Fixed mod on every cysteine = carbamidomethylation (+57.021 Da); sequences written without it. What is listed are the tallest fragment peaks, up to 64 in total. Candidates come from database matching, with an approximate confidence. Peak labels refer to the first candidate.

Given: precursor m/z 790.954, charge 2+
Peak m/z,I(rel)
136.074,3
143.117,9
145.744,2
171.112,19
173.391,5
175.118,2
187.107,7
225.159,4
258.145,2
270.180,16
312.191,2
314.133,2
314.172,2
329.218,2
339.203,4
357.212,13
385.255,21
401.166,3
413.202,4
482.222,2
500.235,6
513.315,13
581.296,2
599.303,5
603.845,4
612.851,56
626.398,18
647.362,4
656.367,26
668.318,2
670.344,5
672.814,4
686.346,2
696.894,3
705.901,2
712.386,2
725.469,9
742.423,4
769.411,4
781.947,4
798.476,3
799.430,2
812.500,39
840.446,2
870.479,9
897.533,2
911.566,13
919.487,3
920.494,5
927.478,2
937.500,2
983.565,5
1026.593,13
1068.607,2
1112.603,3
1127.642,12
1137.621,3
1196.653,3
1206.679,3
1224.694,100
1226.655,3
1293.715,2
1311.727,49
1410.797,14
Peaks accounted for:
mz,ion
1224.694,y11+
612.851,y11++
1311.727,y12+
812.500,y7+
656.367,y12++
385.255,y3+
171.112,b2+
626.398,y5+
270.180,b3+
1410.797,y13+
513.315,y4+
1026.593,y9+
357.212,b4+
911.566,y8+
1127.642,y10+
725.469,y6+
143.117,a2+
187.107,VS internal
500.235,PTDVS internal
670.344,b7+
599.303,PTDVSV internal
603.845,y11-H2O++
769.411,b8+
413.202,PTDV internal
781.947,precursor-H2O++
647.362,y12-H2O++
339.203,b4-H2O+
696.894,y13-H2O++
401.166,SPTD internal
1206.679,y11-H2O+
1196.653,b12+
705.901,y13++
314.133,PTD internal
937.500,b10-H2O+
329.218,a4+
175.118,y1+
1293.715,b13+
Possible peptides:
#1 AVVSPTDVSVLQPLR, 99%
Theoretical neutral mass: 1579.8934 Da
Source protein: Sortase family protein (FEAC_29100, A0A0D8FPY8)
Protein positions: 154-168
Neutral mass: 1579.893 Da

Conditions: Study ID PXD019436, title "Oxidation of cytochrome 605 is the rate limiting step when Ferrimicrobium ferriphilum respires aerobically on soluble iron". Origin (species): Ferrimicrobium acidiphilum DSM 19497. Sample details: run type: fraction series; strain: DSM 19497; material: cells; fraction: basic reverse phase fraction 11. Proteins were subjected to digestion with trypsin. Instrument: Orbitrap Fusion (fragmentation by HCD).